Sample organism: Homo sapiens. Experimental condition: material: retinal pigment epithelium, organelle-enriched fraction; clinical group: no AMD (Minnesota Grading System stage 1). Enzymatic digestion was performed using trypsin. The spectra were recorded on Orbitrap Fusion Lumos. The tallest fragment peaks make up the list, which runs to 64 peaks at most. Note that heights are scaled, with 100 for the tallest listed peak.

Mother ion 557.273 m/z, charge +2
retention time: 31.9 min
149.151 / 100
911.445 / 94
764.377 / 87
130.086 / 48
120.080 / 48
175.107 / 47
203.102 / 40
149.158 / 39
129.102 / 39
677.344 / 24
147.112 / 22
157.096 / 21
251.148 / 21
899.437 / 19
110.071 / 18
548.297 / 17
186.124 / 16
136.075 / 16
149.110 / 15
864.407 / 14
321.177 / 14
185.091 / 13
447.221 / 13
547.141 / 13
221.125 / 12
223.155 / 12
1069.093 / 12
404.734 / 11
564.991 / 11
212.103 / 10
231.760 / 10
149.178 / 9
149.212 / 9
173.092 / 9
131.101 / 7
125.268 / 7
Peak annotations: 147.112: y1 +K, 321.177: y3 +SS, 677.344: y6 +ENL, 764.377: y7 +S, 911.445: y8 +F, 203.102: b2 +TT, 129.102: y1-H2O, 130.086: y1-NH3, 447.221: y8-H2O++, 185.091: b2-H2O, 175.107: a2, 120.080: Imm-F
Possible sequences:
#1 TTFSENLSSK (prob. 0.99)
Modifications: none
Elemental formula: C47H76N12O19
Calculated monoisotopic mass: 1112.5350 Da
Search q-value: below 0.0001
Precursor neutral mass: 1112.531 Da